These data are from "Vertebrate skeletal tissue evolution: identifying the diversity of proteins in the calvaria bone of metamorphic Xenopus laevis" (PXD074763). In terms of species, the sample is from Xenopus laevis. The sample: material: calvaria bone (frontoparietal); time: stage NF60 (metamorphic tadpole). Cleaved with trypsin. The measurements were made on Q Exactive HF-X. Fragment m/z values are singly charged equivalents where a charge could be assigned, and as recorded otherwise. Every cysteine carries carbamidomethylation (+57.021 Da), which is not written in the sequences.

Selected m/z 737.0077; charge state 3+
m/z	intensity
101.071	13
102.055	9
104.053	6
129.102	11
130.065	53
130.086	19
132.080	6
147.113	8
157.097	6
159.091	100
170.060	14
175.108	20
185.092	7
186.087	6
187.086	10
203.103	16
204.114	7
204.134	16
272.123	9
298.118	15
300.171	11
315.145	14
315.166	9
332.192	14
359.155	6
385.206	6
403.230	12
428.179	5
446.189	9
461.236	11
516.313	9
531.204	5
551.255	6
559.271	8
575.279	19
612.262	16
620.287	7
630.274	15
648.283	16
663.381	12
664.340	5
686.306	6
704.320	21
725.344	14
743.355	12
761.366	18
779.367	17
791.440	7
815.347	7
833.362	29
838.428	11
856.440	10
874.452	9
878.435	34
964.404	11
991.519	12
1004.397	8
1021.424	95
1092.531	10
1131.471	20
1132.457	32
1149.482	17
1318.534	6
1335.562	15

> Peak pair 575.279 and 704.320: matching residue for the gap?
The gap is 129.041, which matches glutamate (E), residue mass 129.043.

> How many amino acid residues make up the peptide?
The peptide is 20 residues long.

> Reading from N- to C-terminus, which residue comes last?
Lysine (K).

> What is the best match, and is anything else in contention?
TTSSDGVILWQGMEENEQGK (confident, 99%)

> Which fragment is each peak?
[(101.07, "imm(Q)"), (102.06, "imm(E)"), (104.05, "imm(M)"), (129.10, "y1-H2O"), (130.09, "y1-NH3"), (147.11, "y1"), (157.10, "int GV"), (159.09, "imm(W)"), (175.11, "a2"), (185.09, "b2-H2O"), (186.09, "int QG"), (203.10, "b2"), (204.13, "y2"), (272.12, "b3-H2O"), (300.17, "int LW"), (315.15, "int WQ"), (315.17, "y3-NH3"), (332.19, "y3"), (359.16, "b4-H2O"), (385.21, "int DGVI"), (461.24, "y4"), (531.20, "b6-H2O"), (575.28, "y5"), (620.29, "a7"), (630.27, "b7-H2O"), (648.28, "b7"), (686.31, "y6-H2O"), (704.32, "y6"), (743.36, "b8-H2O"), (761.37, "b8"), (815.35, "y7-H2O"), (833.36, "y7"), (856.44, "b9-H2O"), (874.45, "b9"), (964.40, "y8"), (1004.40, "y9-NH3"), (1021.42, "y9"), (1131.47, "y10-H2O"), (1132.46, "y10-NH3"), (1149.48, "y10"), (1318.53, "y11-NH3"), (1335.56, "y11")]

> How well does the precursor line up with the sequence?
The theoretical value, m/z 737.0074, yields a relative error of +0.4 ppm.

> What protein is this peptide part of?
Basement membrane-specific heparan sulfate proteoglycan core protein (hspg2.L, A0A8J1L8G7), residues 4359 to 4378.

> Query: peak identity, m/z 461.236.
Peak at m/z 461.236, assigned y4: the last 4 residues (EQGK), charge 1+.

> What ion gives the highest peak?
The identity of the m/z 159.091 peak is imm(W): the immonium ion of tryptophan.